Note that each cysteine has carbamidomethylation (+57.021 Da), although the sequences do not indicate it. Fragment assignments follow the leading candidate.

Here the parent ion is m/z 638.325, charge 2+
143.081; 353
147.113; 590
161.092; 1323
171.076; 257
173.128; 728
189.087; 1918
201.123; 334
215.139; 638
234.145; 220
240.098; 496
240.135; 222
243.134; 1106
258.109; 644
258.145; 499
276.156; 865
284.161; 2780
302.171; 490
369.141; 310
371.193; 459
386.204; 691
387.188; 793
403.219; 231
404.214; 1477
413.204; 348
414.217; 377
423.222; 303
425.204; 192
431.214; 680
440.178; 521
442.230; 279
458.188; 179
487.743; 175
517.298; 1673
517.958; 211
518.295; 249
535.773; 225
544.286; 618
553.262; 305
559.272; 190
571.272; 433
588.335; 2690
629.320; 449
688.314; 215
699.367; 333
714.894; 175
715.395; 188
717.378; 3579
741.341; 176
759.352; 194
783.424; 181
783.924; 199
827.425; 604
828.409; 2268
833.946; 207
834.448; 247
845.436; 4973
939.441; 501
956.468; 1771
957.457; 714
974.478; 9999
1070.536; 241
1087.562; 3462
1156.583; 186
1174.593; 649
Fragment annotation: 147.113 y1, 276.156 y2, 404.214 y3, 517.298 y4, 588.335 y5, 717.378 y6, 845.436 y7, 423.222 y7²⁺, 974.478 y8, 487.743 y8²⁺, 1087.562 y9, 544.286 y9²⁺, 1174.593 y10, 189.087 b2, 302.171 b3, 431.214 b4, 559.272 b5, 688.314 b6, 759.352 b7, 258.145 y2-H2O, 386.204 y3-H2O, 387.188 y3-NH3, 699.367 y6-H2O, 827.425 y7-H2O, 828.409 y7-NH3, 414.217 y7-H2O²⁺, 956.468 y8-H2O, 957.457 y8-NH3, 1070.536 y9-NH3, 535.773 y9-NH3²⁺, 1156.583 y10-H2O, 171.076 b2-H2O, 284.161 b3-H2O, 413.204 b4-H2O, 741.341 b7-H2O, 161.092 a2, 403.219 a4, 629.320 precursor-H2O²⁺, 173.128 SI-CO internal, 201.123 SI internal, 215.139 IE-CO internal, 240.098 EQ-H2O internal, 243.134 IE internal, 258.109 EQ internal, 371.193 IEQ internal, 442.230 QEAL internal, 458.188 EQEA internal
Leading candidate: TSIEQEALQEK
Conf.: 99%
Alternatives: n/a
Mods: none; Elemental formula: C53H90N14O22; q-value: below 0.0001; Source protein: Centrosomal protein of 78 kDa (CEP78, Q5JTW2); Position in protein: 452-462; Species: Homo sapiens; Precursor neutral mass: 1274.635 Da; Residues whose order the peaks leave open: none

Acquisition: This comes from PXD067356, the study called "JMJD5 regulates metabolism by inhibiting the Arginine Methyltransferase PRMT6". The study covers Homo sapiens and Mus musculus. Sample conditions: genotype: JMJD5 catalytically dead mutant. Peptides were produced with trypsin as the protease. Data were collected with HCD fragmentation on Orbitrap Fusion Lumos.